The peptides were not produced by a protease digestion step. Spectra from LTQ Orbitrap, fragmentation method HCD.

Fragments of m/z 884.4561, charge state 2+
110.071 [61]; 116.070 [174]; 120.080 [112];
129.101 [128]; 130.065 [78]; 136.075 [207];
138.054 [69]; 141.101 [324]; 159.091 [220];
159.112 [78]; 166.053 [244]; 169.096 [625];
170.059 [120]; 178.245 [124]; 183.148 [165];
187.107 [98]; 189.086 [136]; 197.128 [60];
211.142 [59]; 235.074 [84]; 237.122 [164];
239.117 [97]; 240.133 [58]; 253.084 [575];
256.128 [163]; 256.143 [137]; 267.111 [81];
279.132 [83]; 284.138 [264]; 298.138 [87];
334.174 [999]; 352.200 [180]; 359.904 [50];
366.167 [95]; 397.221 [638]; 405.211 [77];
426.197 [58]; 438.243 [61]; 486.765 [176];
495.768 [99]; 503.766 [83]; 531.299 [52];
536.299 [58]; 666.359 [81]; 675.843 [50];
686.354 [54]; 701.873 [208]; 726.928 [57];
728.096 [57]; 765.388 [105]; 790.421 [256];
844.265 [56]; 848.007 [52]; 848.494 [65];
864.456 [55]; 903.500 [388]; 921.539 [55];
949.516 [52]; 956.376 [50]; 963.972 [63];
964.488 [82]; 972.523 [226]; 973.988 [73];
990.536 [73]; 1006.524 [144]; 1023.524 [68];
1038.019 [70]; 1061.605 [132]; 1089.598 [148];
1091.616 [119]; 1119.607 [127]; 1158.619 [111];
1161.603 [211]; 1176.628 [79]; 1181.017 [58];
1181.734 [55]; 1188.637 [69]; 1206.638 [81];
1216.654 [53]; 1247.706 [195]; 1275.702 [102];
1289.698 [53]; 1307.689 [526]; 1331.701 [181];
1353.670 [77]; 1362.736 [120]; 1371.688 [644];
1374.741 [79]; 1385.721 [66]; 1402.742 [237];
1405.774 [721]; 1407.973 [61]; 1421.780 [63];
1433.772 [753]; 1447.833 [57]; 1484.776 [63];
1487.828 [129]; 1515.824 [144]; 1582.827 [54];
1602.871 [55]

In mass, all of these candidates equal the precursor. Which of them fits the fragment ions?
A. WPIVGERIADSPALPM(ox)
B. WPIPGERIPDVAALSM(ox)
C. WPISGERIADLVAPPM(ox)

B, that is, WPIPGERIPDVAALSM(ox). Series b and y, matched ions: 7 for A, 16 for B and 7 for C.

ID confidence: confident, 99%
Fragment assignments:
159.09 imm. W
166.05 y1
189.09 y2-CH4SO
235.07 y2-H2O
253.08 y2
256.14 a2
284.14 b2
366.17 y3
397.22 b3
666.36 b12²⁺
686.35 y13²⁺
701.87 b13²⁺
949.52 b8
1161.60 b10
1307.69 y13-CH4SO
1331.70 b12
1353.67 y13-H2O
1371.69 y13
1374.74 a13
1385.72 b13-NH3
1402.74 b13
1484.78 y14
1487.83 a14
1515.82 b14
1602.87 b15